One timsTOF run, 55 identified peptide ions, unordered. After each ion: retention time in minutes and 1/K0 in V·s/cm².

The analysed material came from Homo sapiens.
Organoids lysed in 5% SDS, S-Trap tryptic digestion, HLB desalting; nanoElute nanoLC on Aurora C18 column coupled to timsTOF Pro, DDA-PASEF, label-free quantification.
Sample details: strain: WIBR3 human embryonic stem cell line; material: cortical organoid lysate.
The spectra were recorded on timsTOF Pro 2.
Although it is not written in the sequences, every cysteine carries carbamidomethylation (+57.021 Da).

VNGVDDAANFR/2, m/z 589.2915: 27.1 min, 1/K0 0.874
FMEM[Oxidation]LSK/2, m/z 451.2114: 23.9 min, 1/K0 0.780
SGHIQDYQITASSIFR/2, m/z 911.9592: 53.3 min, 1/K0 1.078
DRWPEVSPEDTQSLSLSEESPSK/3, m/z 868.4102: 54.8 min, 1/K0 0.925
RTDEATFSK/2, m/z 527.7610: 4.2 min, 1/K0 0.818
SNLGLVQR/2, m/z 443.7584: 20.4 min, 1/K0 0.762
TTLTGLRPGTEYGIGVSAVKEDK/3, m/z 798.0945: 46.0 min, 1/K0 1.029
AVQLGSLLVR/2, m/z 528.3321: 53.9 min, 1/K0 0.861
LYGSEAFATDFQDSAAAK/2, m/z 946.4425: 54.1 min, 1/K0 1.097
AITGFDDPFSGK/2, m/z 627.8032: 53.8 min, 1/K0 0.900
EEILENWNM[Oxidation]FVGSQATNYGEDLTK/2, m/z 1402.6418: 76.0 min, 1/K0 1.280
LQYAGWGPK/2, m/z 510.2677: 35.8 min, 1/K0 0.795
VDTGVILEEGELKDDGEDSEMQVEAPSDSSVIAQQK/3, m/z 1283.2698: 61.6 min, 1/K0 1.118
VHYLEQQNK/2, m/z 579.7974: 7.3 min, 1/K0 0.866
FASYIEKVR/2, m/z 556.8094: 26.2 min, 1/K0 0.894
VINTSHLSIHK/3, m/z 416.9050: 14.4 min, 1/K0 0.708
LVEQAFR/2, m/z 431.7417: 22.0 min, 1/K0 0.742
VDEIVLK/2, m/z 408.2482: 31.1 min, 1/K0 0.752
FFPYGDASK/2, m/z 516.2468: 35.0 min, 1/K0 0.825
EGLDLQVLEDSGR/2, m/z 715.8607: 58.7 min, 1/K0 0.954
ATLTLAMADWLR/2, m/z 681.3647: 76.5 min, 1/K0 0.945
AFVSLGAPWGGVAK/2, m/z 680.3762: 61.9 min, 1/K0 0.938
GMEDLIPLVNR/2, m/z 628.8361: 65.1 min, 1/K0 0.890
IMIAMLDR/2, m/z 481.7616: 51.3 min, 1/K0 0.798
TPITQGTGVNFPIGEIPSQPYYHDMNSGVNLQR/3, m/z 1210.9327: 69.2 min, 1/K0 1.096
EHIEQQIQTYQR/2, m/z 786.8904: 22.8 min, 1/K0 0.970
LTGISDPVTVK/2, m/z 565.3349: 39.2 min, 1/K0 0.885
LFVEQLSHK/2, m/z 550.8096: 30.5 min, 1/K0 0.864
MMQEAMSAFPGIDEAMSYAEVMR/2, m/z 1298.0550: 90.6 min, 1/K0 1.259
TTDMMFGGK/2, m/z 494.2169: 27.3 min, 1/K0 0.780
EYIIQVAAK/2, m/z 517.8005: 38.0 min, 1/K0 0.839
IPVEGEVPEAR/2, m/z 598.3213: 31.4 min, 1/K0 0.880
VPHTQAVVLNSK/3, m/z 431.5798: 16.2 min, 1/K0 0.706
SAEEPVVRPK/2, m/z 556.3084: 8.9 min, 1/K0 0.892
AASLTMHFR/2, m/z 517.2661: 25.6 min, 1/K0 0.849
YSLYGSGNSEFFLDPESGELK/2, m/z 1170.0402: 72.1 min, 1/K0 1.193
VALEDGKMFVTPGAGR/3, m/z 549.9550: 44.1 min, 1/K0 0.768
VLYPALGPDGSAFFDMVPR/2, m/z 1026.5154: 87.3 min, 1/K0 1.135
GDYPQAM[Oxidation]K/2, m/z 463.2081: 6.6 min, 1/K0 0.761
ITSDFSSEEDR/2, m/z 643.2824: 20.8 min, 1/K0 0.898
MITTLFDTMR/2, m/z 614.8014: 61.1 min, 1/K0 0.866
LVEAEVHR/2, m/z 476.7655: 9.6 min, 1/K0 0.815
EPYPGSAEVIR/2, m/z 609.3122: 32.6 min, 1/K0 0.877
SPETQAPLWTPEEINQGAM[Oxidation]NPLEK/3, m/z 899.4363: 63.7 min, 1/K0 1.001
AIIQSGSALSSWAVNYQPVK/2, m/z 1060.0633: 64.7 min, 1/K0 1.274
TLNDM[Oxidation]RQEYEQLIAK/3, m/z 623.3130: 41.5 min, 1/K0 0.830
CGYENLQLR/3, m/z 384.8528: 41.9 min, 1/K0 0.690
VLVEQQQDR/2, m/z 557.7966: 11.2 min, 1/K0 0.842
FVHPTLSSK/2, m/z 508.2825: 17.0 min, 1/K0 0.849
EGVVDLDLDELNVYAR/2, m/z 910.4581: 75.7 min, 1/K0 1.071
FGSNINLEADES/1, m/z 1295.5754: 47.2 min, 1/K0 1.534
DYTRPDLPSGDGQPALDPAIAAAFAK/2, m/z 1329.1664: 69.0 min, 1/K0 1.286
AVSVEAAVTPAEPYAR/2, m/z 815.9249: 44.5 min, 1/K0 1.006
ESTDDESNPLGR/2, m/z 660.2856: 18.6 min, 1/K0 0.886
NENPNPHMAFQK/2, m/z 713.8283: 17.3 min, 1/K0 0.924